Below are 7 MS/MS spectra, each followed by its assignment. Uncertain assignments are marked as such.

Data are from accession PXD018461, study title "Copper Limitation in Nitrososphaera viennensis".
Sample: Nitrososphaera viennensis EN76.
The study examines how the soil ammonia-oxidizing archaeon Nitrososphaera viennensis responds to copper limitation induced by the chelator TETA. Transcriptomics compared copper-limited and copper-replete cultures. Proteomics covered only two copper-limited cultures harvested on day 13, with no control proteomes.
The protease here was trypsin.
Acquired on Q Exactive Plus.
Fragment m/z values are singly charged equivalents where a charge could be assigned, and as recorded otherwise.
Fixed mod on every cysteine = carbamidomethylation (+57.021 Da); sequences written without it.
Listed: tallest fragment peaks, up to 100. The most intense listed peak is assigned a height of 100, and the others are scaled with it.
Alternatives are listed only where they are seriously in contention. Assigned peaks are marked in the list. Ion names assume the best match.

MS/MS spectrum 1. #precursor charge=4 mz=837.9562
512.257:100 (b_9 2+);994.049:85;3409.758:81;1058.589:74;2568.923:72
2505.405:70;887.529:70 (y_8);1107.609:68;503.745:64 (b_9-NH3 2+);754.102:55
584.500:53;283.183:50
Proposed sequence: EASEKLDLHIVQSINALDELDKIINTIGTR
Reliability: 60%

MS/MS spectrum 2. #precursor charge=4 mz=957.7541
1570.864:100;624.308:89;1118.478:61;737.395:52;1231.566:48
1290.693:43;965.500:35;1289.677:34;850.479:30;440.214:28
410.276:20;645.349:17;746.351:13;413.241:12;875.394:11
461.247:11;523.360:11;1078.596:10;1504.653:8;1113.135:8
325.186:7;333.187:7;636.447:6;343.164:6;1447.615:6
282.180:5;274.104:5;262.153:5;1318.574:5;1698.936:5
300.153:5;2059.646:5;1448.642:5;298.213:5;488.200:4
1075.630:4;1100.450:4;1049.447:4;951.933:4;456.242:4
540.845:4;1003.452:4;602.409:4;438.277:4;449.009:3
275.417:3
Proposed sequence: unassigned

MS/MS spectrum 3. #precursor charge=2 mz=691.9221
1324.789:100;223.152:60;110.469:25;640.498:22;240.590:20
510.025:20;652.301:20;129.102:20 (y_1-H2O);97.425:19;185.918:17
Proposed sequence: KVQELGGTVKVPK
Reliability: 35%

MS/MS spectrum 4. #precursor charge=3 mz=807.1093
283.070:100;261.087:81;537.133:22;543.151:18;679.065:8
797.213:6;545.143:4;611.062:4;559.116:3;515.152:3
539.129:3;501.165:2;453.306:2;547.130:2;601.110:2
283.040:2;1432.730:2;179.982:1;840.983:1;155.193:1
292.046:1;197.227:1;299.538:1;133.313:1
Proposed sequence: unknown

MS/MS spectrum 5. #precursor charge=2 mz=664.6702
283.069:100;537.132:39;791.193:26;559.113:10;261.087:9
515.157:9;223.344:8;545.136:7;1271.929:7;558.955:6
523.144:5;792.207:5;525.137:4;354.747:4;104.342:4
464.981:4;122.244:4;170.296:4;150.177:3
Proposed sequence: no confident match

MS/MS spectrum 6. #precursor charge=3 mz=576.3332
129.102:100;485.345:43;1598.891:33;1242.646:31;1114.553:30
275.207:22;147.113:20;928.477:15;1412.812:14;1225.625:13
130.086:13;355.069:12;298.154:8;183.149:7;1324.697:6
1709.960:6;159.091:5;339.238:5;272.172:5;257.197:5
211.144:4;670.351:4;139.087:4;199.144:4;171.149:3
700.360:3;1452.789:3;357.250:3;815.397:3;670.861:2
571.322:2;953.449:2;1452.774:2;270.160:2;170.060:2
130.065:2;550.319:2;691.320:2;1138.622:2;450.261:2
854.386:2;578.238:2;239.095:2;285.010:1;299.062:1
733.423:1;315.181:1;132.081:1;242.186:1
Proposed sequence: unassigned

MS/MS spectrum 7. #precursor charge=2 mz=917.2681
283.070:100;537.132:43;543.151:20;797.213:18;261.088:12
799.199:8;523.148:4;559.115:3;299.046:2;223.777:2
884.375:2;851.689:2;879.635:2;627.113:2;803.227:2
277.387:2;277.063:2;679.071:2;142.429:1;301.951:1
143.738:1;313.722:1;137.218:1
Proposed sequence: no peptide assigned